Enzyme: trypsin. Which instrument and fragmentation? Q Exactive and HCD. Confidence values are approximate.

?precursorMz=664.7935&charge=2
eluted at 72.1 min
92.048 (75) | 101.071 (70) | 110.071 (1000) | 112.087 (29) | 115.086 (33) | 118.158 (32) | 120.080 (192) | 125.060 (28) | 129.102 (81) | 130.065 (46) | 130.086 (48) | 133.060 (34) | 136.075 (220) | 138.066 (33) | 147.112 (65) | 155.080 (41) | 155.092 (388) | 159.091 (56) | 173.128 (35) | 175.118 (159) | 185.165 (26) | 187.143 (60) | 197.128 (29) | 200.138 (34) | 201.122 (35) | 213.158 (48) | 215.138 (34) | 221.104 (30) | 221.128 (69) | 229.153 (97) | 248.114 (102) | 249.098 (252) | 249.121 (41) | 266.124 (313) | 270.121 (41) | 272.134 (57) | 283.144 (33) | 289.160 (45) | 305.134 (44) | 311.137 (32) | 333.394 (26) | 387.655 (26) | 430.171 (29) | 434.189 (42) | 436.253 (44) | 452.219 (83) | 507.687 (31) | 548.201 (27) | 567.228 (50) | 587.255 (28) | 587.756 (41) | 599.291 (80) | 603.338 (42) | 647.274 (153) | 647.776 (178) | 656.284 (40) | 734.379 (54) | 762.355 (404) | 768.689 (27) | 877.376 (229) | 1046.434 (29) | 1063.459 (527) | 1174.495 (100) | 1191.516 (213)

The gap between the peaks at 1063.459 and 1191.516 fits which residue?
For a gap of 128.057, the match is glutamine (Q), with residue mass 128.059.

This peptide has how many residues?
Residue count: 9.

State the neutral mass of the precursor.
1327.572 Da [(m/z − 1.00728) × 2].

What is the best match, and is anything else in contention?
HQWDYFYNR
How sure: 0.99
Competing matches: none found

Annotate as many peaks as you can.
{"101.071": "Q immonium", "110.071": "H immonium", "112.087": "R-NH3 immonium", "120.080": "F immonium", "136.075": "Y immonium", "159.091": "W immonium", "175.118": "y1", "248.114": "b2-H2O", "249.098": "b2-NH3", "266.124": "b2", "272.134": "y2-NH3", "283.144": "int YF-CO", "289.160": "y2", "311.137": "int YF", "430.171": "int QWD", "434.189": "b3-H2O", "452.219": "y3", "567.228": "b4", "587.255": "y8-H2O^2", "587.756": "y8-H2O^2 M+1", "599.291": "y4", "656.284": "precursor-NH3^2", "762.355": "y5", "1046.434": "y7-NH3", "1063.459": "y7", "1174.495": "y8-NH3", "1191.516": "y8"}

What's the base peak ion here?
The signal at m/z 110.071 corresponds to H immonium, namely the immonium ion of histidine.

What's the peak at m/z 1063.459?
The identity of the m/z 1063.459 peak is y7: the last 7 residues (WDYFYNR), charge 1+.

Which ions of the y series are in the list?
y1, y2, y3, y4, y5, y7 and y8.